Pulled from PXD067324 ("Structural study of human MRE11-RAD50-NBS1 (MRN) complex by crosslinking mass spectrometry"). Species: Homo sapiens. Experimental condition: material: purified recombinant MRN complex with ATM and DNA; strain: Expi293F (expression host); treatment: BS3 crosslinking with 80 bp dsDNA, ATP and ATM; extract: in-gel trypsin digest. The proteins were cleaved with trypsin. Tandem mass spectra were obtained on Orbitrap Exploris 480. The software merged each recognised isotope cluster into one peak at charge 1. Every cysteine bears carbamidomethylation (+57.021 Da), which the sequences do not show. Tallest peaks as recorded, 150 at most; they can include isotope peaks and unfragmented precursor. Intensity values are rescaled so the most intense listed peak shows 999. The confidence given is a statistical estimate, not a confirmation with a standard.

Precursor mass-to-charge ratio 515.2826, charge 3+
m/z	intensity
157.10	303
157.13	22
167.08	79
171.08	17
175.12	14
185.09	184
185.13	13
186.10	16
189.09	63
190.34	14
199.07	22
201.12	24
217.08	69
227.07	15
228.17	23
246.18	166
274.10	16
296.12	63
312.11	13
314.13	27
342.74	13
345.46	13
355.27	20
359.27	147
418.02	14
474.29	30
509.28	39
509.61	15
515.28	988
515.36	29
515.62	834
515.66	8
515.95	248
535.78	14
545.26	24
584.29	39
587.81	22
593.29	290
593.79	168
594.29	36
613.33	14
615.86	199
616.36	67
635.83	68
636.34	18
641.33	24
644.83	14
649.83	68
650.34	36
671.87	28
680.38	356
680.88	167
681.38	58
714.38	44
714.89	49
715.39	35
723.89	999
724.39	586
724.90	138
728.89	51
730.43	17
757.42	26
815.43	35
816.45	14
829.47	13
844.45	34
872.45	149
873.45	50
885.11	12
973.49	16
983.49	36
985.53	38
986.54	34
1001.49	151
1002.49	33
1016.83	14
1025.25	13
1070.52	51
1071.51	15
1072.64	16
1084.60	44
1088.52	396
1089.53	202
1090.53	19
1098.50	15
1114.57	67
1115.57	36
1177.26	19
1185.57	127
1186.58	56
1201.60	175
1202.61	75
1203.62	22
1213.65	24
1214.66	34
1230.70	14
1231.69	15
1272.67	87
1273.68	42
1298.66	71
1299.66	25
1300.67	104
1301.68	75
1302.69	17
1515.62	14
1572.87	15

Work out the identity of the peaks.
246.18 y2+ +VK | 359.27 y3+ +L | 474.29 y4+ +D | 1072.64 y9+ | 1230.70 y11+ +GT | 615.86 y11++ | 680.38 y12++ +E | 723.89 y13++ +S | 185.09 b2+ +PS | 314.13 b3+ +E | 535.78 b10++ | 1185.57 b11+ +D | 593.29 b11++ | 1298.66 b12+ +L | 649.83 b12++ | 228.17 y2-H2O+ | 714.89 y13-H2O++ | 167.08 b2-H2O+ | 296.12 b3-H2O+ | 584.29 b11-H2O++ | 157.10 a2+ | 509.28 p-H2O+++ | 515.28 p+++ | 189.09 int SE-CO | 199.07 int SE-H2O | 217.08 int SE | 274.10 int SEG | 186.10 b2+ M+1 | 509.61 p-H2O+++ M+1 | 515.62 p+++ M+1 | 515.95 p+++ M+2 | 593.79 b11++ M+1 | 594.29 b11++ M+2 | 616.36 y11++ M+1 | 650.34 b12++ M+1 | 680.88 y12++ M+1 | 681.38 y12++ M+2 | 715.39 y13-H2O++ M+1 | 724.39 y13++ M+1 | 724.90 y13++ M+2 | 1186.58 b11+ M+1 | 1299.66 b12+ M+1

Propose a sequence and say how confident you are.
1. PSEGTTLRVEDLVK [very high]